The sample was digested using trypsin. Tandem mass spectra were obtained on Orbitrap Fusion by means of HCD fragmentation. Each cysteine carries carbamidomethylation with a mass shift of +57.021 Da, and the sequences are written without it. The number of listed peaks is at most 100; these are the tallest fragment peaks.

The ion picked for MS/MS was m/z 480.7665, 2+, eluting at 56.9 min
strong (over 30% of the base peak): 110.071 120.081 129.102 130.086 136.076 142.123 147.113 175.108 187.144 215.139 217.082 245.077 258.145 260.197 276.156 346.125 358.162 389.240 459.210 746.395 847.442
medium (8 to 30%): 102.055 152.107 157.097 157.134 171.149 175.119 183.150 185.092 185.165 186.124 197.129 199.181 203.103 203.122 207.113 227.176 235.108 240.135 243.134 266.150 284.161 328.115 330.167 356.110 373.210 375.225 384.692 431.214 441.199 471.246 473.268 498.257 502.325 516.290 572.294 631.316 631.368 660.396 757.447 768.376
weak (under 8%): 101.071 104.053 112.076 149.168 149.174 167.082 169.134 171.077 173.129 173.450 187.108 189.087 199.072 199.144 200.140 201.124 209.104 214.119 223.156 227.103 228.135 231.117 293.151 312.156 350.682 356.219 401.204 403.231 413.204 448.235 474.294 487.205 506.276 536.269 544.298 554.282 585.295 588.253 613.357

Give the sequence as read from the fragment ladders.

A precursor at m/z 480.7665 with charge 2+ means a neutral mass of 959.518 Da.

y series read C-terminus first; origin at water plus a proton (19.018):
y1 147.113: +128.095 = K
y2 276.156: +129.043 = E
y3 389.240: +113.084 = L/I
y4 502.325: +113.085 = L/I
y5 631.368: +129.043 = E
y6 746.395: +115.027 = D
y7 847.442: +101.047 = T
Subtract the last y ion from the whole peptide (MH+): 113.08 = L/I

b series, read from the N-terminus, beginning at a proton (1.007):
b2 215.139: +214.132 = a mass that would fit L/I + T
b3 330.167: +115.028 = D
b4 459.210: +129.043 = E
b5 572.294: +113.084 = L/I
What is left from the last b ion to MH+ less water: 370.22 = residues not identified by this step

The sequence assigned to this spectrum is ITDEILEK, and its computed mass is 959.518 Da. Telling L from I takes more than these masses.

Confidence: 0.99
Ions assigned: 102.055 Imm-E, 129.102 y1-H2O, 130.086 y1-NH3, 147.113 y1, 187.144 a2, 197.129 b2-H2O, 215.139 b2, 258.145 y2-H2O, 276.156 y2, 312.156 b3-H2O, 328.115 internal-TDE-H2O, 330.167 b3, 346.125 internal-TDE, 356.219 internal-EIL, 358.162 internal-DEI, 389.240 y3, 431.214 a4, 441.199 b4-H2O, 459.210 b4, 471.246 internal-DEIL, 502.325 y4, 544.298 a5, 554.282 b5-H2O, 572.294 b5, 613.357 y5-H2O, 631.368 y5, 746.395 y6, 847.442 y7